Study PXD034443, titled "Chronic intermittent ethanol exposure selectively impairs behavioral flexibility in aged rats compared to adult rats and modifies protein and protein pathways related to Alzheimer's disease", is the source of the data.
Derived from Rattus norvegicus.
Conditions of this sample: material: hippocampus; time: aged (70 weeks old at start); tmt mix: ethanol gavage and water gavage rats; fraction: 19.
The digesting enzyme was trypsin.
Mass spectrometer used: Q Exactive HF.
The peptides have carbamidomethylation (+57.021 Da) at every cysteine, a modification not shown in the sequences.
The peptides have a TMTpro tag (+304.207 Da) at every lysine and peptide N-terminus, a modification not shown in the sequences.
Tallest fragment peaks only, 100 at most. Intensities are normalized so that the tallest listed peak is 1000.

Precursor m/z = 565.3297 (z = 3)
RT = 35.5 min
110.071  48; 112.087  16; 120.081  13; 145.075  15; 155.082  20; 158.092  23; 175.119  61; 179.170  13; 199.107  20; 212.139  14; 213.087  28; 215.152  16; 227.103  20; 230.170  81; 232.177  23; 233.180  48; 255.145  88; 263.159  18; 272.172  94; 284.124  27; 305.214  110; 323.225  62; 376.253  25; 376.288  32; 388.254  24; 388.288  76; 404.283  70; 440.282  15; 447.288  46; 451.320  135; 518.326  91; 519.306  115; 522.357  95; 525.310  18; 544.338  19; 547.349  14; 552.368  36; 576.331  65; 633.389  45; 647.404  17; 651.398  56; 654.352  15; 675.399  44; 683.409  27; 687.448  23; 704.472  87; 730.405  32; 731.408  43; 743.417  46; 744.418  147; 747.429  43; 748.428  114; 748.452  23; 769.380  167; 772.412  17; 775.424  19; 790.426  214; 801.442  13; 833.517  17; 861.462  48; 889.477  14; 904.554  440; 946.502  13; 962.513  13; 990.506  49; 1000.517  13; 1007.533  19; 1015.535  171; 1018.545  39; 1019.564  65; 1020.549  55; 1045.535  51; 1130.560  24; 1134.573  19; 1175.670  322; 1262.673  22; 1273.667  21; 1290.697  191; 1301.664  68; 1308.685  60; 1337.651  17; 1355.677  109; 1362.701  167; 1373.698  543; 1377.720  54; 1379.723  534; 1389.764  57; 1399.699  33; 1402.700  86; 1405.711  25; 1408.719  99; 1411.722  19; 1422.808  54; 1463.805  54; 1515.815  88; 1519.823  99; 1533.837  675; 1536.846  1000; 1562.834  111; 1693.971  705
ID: VN[Deamidated]GVDAEKPR [99%]
Mods: deamidation on N2
Molecular formula: C61[13C]14H126N16[15N]4O23
Calculated mass: 1692.9656 Da
Mass error: +1.0 ppm
Bond coverage: 9 of 9
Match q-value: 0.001
Source protein: A-kinase anchor protein 5 (Akap5, P24587)
Organism: Rattus norvegicus
Observed mass: 1692.967 Da
Order not shown by the fragments: none
Fragment annotation: immonium R-NH3 112.09, y1-NH3 158.09, y1 175.12, y2-NH3 255.15, y2 272.17, intact tag 305.21, a1 376.29, b1 404.28, b2 519.31, b3 576.33, internal-AEK 633.39, a4 647.40, b4 675.40, y3-NH3 687.45, y3 704.47, b5-H2O 772.41, b5 790.43, y4 833.52, b6 861.46, y5 904.55, a7 962.51, b7 990.51, y8 1175.67, y9-NH3 1273.67, y9 1290.70, b8 1422.81, precursor 1693.97